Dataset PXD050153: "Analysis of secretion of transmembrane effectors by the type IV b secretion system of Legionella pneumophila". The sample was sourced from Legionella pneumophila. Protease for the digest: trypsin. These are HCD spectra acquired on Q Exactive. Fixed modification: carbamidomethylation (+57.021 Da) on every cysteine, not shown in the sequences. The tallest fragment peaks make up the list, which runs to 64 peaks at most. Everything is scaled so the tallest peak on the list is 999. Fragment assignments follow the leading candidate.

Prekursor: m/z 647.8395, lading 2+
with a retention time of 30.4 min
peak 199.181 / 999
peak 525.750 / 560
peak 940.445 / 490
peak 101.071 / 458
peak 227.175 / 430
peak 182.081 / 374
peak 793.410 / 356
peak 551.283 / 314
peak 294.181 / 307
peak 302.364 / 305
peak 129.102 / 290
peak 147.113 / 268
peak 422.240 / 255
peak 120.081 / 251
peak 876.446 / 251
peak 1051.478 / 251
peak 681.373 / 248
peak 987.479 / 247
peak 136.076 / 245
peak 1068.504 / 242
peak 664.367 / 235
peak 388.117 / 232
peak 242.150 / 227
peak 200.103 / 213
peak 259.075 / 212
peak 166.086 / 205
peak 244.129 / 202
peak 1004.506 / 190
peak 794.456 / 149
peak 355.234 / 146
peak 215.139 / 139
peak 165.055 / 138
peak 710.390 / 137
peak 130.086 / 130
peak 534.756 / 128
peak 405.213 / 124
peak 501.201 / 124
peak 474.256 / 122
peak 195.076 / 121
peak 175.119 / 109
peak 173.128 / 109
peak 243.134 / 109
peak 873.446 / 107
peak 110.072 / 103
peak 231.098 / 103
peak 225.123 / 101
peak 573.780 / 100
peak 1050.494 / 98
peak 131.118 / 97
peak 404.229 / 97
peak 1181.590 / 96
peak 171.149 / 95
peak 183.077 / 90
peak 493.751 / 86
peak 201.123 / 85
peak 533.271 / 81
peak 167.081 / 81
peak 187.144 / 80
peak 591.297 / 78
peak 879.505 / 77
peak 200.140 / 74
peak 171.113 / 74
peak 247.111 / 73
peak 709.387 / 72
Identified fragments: 101.07 -> imm(Q) | 120.08 -> imm(F) | 129.10 -> y1-H2O | 130.09 -> y1-NH3 | 147.11 -> y1 | 199.18 -> a2 | 215.14 -> int(EL-CO) | 225.12 -> int(EL-H2O) | 227.18 -> b2 | 242.15 -> int(LQ) | 243.13 -> int(EL) | 294.18 -> y2 | 355.23 -> b3 | 404.23 -> y3-H2O | 405.21 -> y3-NH3 | 422.24 -> y3 | 525.75 -> y8-H2O²⁺ | 533.27 -> y4-H2O | 534.76 -> y8²⁺ | 551.28 -> y4 | 591.30 -> y9²⁺ | 664.37 -> y5 | 793.41 -> y6 | 873.45 -> b7 | 876.45 -> y7-CH4SO | 940.45 -> y7 | 1004.51 -> y8-CH4SO | 1050.49 -> y8-H2O | 1051.48 -> y8-NH3 | 1068.50 -> y8 | 1181.59 -> y9
Proposed sequence: ILQM[+15.9949]ELEQFK (near certain)
Elemental formula: C58H95N13O18S; Calculated monoisotopic mass: 1293.6639 Da; Precursor mass error: +0.4 ppm; Share of listed intensity explained: 62%; Cleavages seen: 9 of 9; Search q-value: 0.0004; Order not fixed by the main ion series: none